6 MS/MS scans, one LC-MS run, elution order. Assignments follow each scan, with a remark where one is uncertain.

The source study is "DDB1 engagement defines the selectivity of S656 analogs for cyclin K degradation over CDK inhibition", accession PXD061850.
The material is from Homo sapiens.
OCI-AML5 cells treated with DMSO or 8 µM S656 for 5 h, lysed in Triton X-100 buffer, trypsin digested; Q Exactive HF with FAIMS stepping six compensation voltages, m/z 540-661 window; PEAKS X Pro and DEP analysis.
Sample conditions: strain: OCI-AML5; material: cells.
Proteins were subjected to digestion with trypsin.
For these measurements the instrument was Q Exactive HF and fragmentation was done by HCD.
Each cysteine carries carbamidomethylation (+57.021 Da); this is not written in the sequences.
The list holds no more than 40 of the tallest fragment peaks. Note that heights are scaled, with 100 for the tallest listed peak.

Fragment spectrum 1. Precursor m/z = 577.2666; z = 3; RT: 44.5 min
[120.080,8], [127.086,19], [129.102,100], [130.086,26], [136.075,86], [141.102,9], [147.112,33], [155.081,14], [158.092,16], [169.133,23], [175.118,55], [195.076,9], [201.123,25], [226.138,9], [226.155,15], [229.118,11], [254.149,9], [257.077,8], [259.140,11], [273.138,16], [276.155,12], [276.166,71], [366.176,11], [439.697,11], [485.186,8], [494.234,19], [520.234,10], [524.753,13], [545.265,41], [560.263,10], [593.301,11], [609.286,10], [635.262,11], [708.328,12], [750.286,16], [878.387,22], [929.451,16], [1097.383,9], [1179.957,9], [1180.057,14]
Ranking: {"DHLQVENDAYPGTDR": 0.85}
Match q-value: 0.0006 | From protein: Angiogenic factor with G patch and FHA domains 1 (AGGF1, Q8N302)
Peak annotations:
imm(Y)	136.075
y1-NH3	158.092
y1	175.118
y5 2+	273.138
b3	366.176
b4	494.234
y5	545.265
b5	593.301
y6	708.328

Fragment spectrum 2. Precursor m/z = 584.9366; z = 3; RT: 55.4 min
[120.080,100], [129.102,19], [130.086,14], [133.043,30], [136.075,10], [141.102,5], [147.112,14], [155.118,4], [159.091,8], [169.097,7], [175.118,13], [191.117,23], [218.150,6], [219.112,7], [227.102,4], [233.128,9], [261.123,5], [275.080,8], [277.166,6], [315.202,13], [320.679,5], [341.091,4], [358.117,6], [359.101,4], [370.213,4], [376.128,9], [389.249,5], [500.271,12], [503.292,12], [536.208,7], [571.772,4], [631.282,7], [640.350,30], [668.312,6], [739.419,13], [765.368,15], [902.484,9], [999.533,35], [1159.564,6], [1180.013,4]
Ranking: {"FACNTCPYVHNITR": 0.99}
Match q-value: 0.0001 | From protein: DNA-directed RNA polymerase III subunit RPC10 (POLR3K, Q9Y2Y1)
Peak annotations:
imm(F)	120.080
imm(C(cam))	133.043
imm(Y)	136.075
y1	175.118
a2	191.117
b2	219.112
internal-PY-CO	233.128
internal-PY	261.123
internal-CN	275.080
y5 2+	320.679
internal-CNT-H2O	358.117
y6 2+	370.213
internal-CNT	376.128
y3	389.249
y8 2+	500.271
y4	503.292
y9-NH3 2+	571.772
y5	640.350
y6	739.419
y7	902.484
y8	999.533
y9	1159.564

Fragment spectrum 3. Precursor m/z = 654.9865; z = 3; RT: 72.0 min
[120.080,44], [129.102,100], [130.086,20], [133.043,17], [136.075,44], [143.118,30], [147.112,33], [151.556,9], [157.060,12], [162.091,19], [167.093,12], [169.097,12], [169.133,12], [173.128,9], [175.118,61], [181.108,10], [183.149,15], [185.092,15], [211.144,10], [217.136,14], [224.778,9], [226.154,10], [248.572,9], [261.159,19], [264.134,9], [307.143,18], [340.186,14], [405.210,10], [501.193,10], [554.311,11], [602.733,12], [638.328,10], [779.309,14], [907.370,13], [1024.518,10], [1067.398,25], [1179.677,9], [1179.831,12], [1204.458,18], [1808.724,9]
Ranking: {"KIQYLIHCQWCEER": 0.90}
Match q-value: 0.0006 | From protein: tRNA (guanine(27)-N(2))-dimethyltransferase (TRMT1L, Q7Z2T5)
Peak annotations:
imm(C(cam))	133.043
imm(Y)	136.075
y1	175.118
internal-IQY	405.210
y8 2+	602.733
y5	779.309
y6	907.370
y7	1067.398
y8	1204.458

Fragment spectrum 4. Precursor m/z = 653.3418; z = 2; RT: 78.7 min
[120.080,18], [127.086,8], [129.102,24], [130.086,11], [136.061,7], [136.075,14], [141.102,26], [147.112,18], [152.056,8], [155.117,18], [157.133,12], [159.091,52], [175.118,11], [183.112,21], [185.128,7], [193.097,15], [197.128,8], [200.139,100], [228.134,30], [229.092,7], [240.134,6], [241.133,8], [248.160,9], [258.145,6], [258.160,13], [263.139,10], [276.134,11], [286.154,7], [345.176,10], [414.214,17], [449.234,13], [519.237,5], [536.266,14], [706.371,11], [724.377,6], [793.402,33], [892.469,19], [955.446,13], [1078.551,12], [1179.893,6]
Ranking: {"NIWVSGLSSNTK": 0.99}
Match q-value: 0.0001 | From protein: SAFB-like transcription modulator (SLTM, Q9NWH9)
Peak annotations:
y1-H2O	129.102
y1-NH3	130.086
y1	147.112
imm(W)	159.091
a2	200.139
b2	228.134
internal-SGL-H2O	240.134
y2	248.160
internal-SGL	258.145
internal-WV-CO	258.160
internal-WV	286.154
y3-NH3	345.176
b3	414.214
y4	449.234
y5-NH3	519.237
y5	536.266
y7	706.371
y8	793.402
y9	892.469
y10	1078.551

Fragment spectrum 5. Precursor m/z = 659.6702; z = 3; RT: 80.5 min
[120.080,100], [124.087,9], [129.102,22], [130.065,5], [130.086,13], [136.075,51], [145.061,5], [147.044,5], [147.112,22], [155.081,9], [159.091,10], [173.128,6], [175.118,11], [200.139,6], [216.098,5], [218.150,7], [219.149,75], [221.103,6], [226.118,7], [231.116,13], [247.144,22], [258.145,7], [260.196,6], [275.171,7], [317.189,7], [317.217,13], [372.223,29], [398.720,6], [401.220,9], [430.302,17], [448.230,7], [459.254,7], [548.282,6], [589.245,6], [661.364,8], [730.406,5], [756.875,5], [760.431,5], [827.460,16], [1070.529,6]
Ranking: {"YQKAGLYSDVYKTTDPK": 0.60}
Peak annotations:
y1-H2O	129.102
y1-NH3	130.086
imm(Y)	136.075
y1	147.112
b5	548.282
b6	661.364

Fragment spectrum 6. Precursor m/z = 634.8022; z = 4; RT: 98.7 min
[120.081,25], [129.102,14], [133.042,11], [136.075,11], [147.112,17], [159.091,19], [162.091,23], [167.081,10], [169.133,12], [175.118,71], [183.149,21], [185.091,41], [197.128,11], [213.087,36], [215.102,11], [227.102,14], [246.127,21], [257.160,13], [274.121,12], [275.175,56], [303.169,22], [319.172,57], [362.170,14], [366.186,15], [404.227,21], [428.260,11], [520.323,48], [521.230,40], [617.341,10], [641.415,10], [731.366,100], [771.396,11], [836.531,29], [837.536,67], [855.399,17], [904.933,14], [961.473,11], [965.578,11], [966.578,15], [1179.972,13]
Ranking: {"DPECLLVATDRDPWHPLSDGSR": 0.90}
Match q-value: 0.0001 | From protein: Chronophin (PDXP, Q96GD0)
Peak annotations:
imm(C(cam))	133.042
imm(W)	159.091
y1	175.118
a2	185.091
b2	213.087
internal-PE	227.102
internal-CL-CO	246.127
internal-CL	274.121
y3	319.172
y7 2+	366.186
y5	521.230
y7	731.366
y15 2+	855.399
y16 2+	904.933
y17 2+	961.473